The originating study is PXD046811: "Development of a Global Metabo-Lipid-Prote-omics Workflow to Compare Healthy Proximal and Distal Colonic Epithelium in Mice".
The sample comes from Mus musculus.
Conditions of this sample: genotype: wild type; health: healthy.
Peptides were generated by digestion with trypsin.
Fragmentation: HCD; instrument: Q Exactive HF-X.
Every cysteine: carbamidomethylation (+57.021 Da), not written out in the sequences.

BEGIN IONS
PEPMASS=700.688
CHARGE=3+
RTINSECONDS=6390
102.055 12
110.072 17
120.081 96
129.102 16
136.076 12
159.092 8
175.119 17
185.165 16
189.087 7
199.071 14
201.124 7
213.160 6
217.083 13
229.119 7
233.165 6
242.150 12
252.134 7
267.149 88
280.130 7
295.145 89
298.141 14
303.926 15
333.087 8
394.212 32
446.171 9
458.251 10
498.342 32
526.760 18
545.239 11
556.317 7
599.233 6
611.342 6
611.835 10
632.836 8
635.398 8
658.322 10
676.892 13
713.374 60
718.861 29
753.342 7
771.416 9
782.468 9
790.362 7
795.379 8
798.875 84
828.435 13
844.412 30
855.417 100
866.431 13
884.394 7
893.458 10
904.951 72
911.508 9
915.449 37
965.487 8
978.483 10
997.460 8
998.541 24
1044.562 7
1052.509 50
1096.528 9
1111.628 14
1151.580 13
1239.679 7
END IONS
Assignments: 175.119 [y1] | 498.342 [y4] | 635.398 [y5] | 782.468 [y6] | 911.508 [y7] | 998.541 [y8] | 1111.628 [y9] | 556.317 [y9^2] | 1239.679 [y10] | 676.892 [y11^2] | 828.435 [y14^2] | 217.083 [b2] | 611.342 [y10-H2O^2] | 611.835 [y10-NH3^2] | 199.071 [b2-H2O] | 298.141 [b3-H2O] | 599.233 [b6-H2O] | 102.055 [a1] | 189.087 [a2] | 110.072 [H immonium] | 120.081 [F immonium]
Putative peptide: ESVEDGMLQLSEFHPLLR - 0.99
Modifications: none; Chemical formula: C92H146N24O30S; Theoretical neutral mass: 2099.0357 Da; Bond coverage: 11 of 17; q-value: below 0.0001; Neutral mass: 2099.042 Da
Probably mixed in: FFVLCGDLVHAMPGTPWR (3+), giving 295.145 [b2] | 394.212 [b3] | 458.251 [y3] | 713.374 [y6] | 844.412 [y7] | 915.449 [y8] | 1052.509 [y9] | 1151.580 [y10]